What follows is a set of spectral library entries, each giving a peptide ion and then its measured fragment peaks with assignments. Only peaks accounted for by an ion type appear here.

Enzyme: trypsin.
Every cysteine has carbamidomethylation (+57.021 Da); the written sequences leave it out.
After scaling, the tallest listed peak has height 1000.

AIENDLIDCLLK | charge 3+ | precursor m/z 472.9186
102.055: 163 (imm(E)),
129.102: 964 (y1-H2O),
130.087: 270 (y1-NH3),
147.112: 716 (y1),
157.133: 973 (a2),
185.128: 180 (b2),
260.196: 251 (y2),
341.110: 172 (internal-END-H2O),
359.120: 506 (internal-END),
389.149: 653 (internal-IDC),
502.230: 181 (internal-LIDC),
543.238: 528 (b5),
648.337: 1000 (y5),
761.421: 750 (y6)
Reliability: very high, 99%

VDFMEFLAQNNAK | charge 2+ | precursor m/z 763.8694
120.081: 1000 (imm(F)),
129.102: 61 (y1-H2O),
130.086: 34 (y1-NH3),
147.113: 59 (y1),
187.108: 75 (a2),
200.103: 31 (internal-AQ),
215.102: 198 (b2),
218.150: 36 (y2),
229.093: 31 (internal-NN),
233.096: 25 (internal-ME-CO),
233.164: 13 (internal-FL-CO),
235.108: 36 (internal-DF-CO),
243.108: 16 (internal-QN),
251.121: 145 (internal-FM-CO),
261.090: 118 (internal-ME),
261.159: 28 (internal-FL),
263.102: 91 (internal-DF),
277.118: 33 (internal-EF),
279.115: 85 (internal-FM),
300.130: 39 (internal-NNA),
315.165: 29 (y3-NH3),
332.193: 58 (y3),
362.171: 302 (b3),
390.199: 14 (internal-EFL),
394.141: 41 (internal-DFM),
408.158: 115 (internal-FME),
428.187: 42 (internal-AQNN),
429.210: 55 (y4-NH3),
446.237: 156 (y4),
523.185: 56 (internal-DFME),
557.271: 87 (y5-NH3),
574.294: 108 (y5),
622.250: 14 (b5),
628.306: 39 (y6-NH3),
645.331: 413 (y6),
741.388: 13 (y7-NH3),
758.415: 218 (y7),
769.318: 15 (b6),
905.483: 278 (y8),
1034.529: 176 (y9),
1165.563: 76 (y10),
1427.657: 10 (y12)
Reliability: very high, 99%

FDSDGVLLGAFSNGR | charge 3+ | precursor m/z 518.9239
120.081: 1000 (imm(F)),
158.092: 54 (y1-NH3),
175.119: 58 (y1),
260.088: 66 (internal-SDG),
263.104: 47 (b2),
433.217: 376 (y4),
562.277: 67 (y5-H2O),
580.285: 345 (y5),
651.322: 92 (y6),
708.342: 879 (y7),
821.432: 92 (y8)
Reliability: very high, 99%

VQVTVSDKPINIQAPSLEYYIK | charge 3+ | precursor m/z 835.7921
200.140: 150 (a2),
211.108: 262 (b2-NH3),
228.134: 1000 (b2),
260.197: 90 (y2),
325.188: 39 (internal-PIN),
327.202: 176 (b3),
331.161: 69 (internal-SDK),
410.241: 90 (b4-H2O),
423.258: 41 (y3),
427.221: 82 (internal-PSLE),
428.254: 37 (b4),
586.325: 128 (y4),
915.482: 43 (y7),
1012.537: 547 (y8),
1066.555: 87 (y9-NH3),
1083.571: 270 (y9),
1181.665: 70 (b11),
1194.599: 49 (y10-NH3),
1203.670: 93 (y21++),
1211.623: 132 (y10),
1324.711: 39 (y11),
1648.904: 253 (y14)
Reliability: very high, 99%

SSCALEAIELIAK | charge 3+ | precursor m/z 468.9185
102.055: 781 (imm(E)),
129.102: 681 (y1-H2O),
130.086: 311 (y1-NH3),
133.043: 413 (imm(C(cam))),
147.076: 116 (a2),
147.113: 681 (y1),
157.133: 610 (internal-AL-CO),
175.070: 88 (b2),
185.129: 308 (internal-AL),
200.140: 124 (y2-H2O),
201.124: 99 (y2-NH3),
204.081: 95 (internal-CA-CO),
215.139: 182 (internal-LE-CO),
218.150: 729 (y2),
232.075: 150 (internal-CA),
243.134: 651 (internal-LE),
314.171: 184 (internal-ALE),
317.092: 126 (b3-H2O),
331.234: 370 (y3),
345.159: 153 (internal-CAL),
356.218: 359 (internal-IEL),
406.137: 183 (b4),
427.257: 325 (internal-LEAI),
444.320: 409 (y4),
519.226: 97 (b5),
555.347: 135 (y5-H2O),
573.361: 1000 (y5),
686.443: 463 (y6),
757.480: 164 (y7),
886.528: 107 (y8)
Reliability: very high, 99%